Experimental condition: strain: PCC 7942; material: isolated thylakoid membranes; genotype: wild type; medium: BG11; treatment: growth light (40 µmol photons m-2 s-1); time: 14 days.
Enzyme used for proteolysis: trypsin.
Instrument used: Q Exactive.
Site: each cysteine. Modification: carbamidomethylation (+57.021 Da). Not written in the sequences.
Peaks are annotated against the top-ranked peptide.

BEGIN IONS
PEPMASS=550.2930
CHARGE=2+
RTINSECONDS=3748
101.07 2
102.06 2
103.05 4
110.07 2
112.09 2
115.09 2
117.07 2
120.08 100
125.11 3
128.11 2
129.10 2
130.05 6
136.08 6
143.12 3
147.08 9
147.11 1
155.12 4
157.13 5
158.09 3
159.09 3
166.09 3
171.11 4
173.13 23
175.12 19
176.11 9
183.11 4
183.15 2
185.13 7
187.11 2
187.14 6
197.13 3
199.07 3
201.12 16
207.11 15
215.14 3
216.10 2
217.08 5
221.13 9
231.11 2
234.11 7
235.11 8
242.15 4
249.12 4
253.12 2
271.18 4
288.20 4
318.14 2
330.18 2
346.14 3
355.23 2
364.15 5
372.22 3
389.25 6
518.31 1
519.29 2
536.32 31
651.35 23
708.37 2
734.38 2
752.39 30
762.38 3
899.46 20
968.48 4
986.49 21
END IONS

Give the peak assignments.
175.12	y1
288.20	y2
389.25	y3
536.32	y4
651.35	y5
752.39	y6
899.46	y7
986.49	y8
201.12	b2
158.09	y1-NH3
271.18	y2-NH3
372.22	y3-NH3
518.31	y4-H2O
519.29	y4-NH3
734.38	y6-H2O
968.48	y8-H2O
183.11	b2-H2O
330.18	b3-H2O
173.13	a2
187.14	internal-TL-CO
197.13	internal-TL-H2O
199.07	internal-TD-H2O
207.11	internal-SF-CO
215.14	internal-TL
217.08	internal-TD
221.13	internal-FT-CO
231.11	internal-FT-H2O
235.11	internal-SF
249.12	internal-FT
346.14	internal-FTD-H2O
364.15	internal-FTD
112.09	imm(R-NH3)
120.08	imm(F)

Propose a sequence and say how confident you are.
1) LSFTDFTLR | near certain

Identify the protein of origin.
LPS export ABC transporter periplasmic protein LptC (Synpcc7942_1144, Q31P45), residues 38 to 46; it is shared, with other genes numbering 1.

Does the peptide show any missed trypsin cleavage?
No missed cleavages.

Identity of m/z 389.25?
Identity of m/z 389.25: y3 - the last 3 residues (TLR), charge 1+.

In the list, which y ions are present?
y1, y2, y3, y4, y5, y6, y7 and y8.